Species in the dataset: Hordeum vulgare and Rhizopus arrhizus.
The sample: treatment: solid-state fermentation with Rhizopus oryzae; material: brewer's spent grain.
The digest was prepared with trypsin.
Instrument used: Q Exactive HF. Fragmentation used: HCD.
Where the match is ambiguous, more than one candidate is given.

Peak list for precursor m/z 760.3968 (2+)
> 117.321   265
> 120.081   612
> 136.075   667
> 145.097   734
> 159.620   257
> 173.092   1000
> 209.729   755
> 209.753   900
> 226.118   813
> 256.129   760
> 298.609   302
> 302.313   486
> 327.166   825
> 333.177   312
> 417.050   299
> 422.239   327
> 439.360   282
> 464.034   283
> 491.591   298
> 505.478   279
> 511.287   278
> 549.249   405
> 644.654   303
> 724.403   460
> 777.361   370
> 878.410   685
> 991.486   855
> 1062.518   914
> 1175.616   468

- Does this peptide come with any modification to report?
  No reportable modification.

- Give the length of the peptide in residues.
  Length: 15 residues.

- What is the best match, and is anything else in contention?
  TATALALTEVSEADK
ID confidence: 99%

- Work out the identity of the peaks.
  145.097 a2, 173.092 b2, 256.129 b3-H2O, 327.166 b4-H2O, 333.177 y3, 511.287 b6-H2O, 549.249 y5, 777.361 y7, 878.410 y8, 991.486 y9, 1062.518 y10, 1175.616 y11